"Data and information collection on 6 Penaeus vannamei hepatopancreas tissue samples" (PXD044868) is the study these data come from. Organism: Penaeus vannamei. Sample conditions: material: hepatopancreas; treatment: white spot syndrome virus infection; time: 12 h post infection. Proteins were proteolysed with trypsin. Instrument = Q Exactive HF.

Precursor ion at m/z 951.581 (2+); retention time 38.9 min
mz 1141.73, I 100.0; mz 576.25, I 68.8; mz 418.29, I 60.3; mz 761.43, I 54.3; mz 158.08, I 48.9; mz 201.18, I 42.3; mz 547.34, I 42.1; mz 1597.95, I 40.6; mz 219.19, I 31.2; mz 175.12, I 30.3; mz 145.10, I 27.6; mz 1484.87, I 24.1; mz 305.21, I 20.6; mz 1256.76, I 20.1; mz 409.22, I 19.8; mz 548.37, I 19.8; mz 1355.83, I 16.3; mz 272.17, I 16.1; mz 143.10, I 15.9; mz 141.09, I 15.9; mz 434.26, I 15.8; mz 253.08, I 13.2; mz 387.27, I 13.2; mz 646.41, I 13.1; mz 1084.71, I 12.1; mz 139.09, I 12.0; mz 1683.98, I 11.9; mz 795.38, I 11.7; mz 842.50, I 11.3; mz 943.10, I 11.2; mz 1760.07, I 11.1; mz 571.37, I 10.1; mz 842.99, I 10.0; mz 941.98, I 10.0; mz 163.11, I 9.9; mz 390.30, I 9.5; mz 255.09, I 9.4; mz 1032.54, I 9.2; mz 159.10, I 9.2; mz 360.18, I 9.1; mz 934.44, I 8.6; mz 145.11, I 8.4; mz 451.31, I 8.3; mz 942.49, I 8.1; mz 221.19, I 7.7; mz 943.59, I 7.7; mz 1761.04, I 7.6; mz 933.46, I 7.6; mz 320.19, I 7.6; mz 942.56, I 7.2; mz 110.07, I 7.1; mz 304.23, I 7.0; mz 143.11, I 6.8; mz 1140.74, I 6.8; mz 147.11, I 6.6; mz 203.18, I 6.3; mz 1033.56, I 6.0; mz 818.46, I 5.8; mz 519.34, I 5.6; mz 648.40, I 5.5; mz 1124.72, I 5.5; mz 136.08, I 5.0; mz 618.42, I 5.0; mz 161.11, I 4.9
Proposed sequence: (+304.21)-LEVDGPGLLRPK(+304.21) - almost certain
Calculated mass: 1901.1560 Da; Share of listed intensity explained: 39%; Backbone bonds with an ion: 7 of 11; From protein: protein-glutamine gamma-glutamyltransferase (B6CGM1); Protein positions: 700-711; Neutral mass: 1901.147 Da; Stretches of unproven order: P6-R10
Peaks accounted for:
- y_1, 451.31
- y_2, 548.37
- y_7, 1084.71
- y_8, 1141.73
- y_8++, 571.37
- y_9, 1256.76
- y_10, 1355.83
- y_11, 1484.87
- b_1, 418.29
- b_2, 547.34
- b_3, 646.41
- b_4, 761.43
- b_5, 818.46
- y_8-NH3, 1124.72
- a_1, 390.30
- a_2, 519.34
- a_3, 618.42
- whole tag, 305.21